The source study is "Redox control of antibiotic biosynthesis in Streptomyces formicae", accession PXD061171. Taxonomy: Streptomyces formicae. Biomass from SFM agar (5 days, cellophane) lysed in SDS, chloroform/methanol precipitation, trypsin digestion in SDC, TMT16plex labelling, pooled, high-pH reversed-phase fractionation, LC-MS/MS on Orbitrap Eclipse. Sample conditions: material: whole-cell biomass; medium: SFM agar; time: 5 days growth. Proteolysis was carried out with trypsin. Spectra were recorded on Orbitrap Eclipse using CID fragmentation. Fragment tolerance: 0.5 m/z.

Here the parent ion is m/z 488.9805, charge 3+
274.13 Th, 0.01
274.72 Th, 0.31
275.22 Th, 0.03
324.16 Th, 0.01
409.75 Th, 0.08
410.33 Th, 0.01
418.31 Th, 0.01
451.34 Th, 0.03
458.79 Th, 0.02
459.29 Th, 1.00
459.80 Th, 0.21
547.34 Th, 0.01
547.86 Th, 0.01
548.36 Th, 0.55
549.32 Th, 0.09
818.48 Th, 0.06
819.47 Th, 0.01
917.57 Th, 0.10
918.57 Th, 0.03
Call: (tmtpro)-TLGELVPK(tmtpro) (90%)
Modified residues: a TMTpro tag on the N-terminus and a TMTpro tag on K8; Theoretical neutral mass: 1463.9209 Da; Precursor mass error: -0.8 ppm; Intensity explained: 87%; Bonds covered: 3 of 7; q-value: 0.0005; Taxon: Streptomyces formicae; Precursor neutral mass: 1463.920 Da; Order not fixed by the main ion series: T1-L5
What each peak is: 459.29 [b6++], 548.36 [y2+], 274.72 [y2++], 917.57 [b6+], 549.32 [y2+ M+1], 409.75 [b5++], 818.48 [b5+], 918.57 [b6+ M+1], 451.34 [y1+], 819.47 [b5+ M+1]